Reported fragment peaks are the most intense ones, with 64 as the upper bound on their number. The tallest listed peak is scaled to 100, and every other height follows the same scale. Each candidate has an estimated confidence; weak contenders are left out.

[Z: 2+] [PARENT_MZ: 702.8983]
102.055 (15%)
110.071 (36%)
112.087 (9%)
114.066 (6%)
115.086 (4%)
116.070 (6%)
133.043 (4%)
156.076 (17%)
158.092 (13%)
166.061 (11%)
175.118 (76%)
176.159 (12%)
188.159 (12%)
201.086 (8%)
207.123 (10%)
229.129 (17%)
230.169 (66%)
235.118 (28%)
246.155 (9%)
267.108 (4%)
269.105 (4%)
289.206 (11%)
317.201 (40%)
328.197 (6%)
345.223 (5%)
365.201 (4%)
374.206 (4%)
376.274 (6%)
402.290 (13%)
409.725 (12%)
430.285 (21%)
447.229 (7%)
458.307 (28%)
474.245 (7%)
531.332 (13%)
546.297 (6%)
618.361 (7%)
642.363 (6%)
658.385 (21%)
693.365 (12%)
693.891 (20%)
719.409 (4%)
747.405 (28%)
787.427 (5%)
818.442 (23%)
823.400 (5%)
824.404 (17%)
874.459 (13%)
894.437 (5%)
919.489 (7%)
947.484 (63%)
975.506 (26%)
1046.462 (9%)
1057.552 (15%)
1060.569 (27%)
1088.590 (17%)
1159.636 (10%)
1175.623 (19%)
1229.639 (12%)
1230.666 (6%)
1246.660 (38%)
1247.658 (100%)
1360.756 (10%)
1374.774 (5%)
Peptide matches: {"[TMT6plex]-SITSEAELVAR": "almost certain"}
Modifications: a TMT 6/10/11-plex tag on the N-terminus
Molecular formula: C57[13C]4H106N15[15N]O21
Precursor error: -0.2 ppm
Matched intensity: 58%
Backbone bonds with an ion: 10 of 10
Taxon: Nematostella vectensis
Residues the ladder does not order: none
Interpreted peaks: 175.118 y1 +R; 246.155 y2 +A; 345.223 y3 +V; 458.307 y4 +L; 658.385 y6 +AE; 787.427 y7 +E; 874.459 y8 +S; 975.506 y9 +T; 1088.590 y10 +I; 317.201 b1 +[TMT6plex]-S; 430.285 b2 +I; 531.332 b3 +T; 618.361 b4 +S; 747.405 b5 +E; 818.442 b6 +A; 947.484 b7 +E; 1060.569 b8 +L; 1159.636 b9 +V; 1230.666 b10 +A; 158.092 y1-NH3; 229.129 y2-NH3; 328.197 y3-NH3; 289.206 a1; 402.290 a2; 719.409 a5; 919.489 a7; 693.891 parent-H2O^2+; 201.086 internal EA; 102.055 immonium E; 112.087 immonium R-NH3; 230.169 tag ion

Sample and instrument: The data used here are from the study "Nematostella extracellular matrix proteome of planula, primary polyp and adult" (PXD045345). Organism(s): Nematostella vectensis. Digestion enzyme: trypsin. The instrument used was Q Exactive.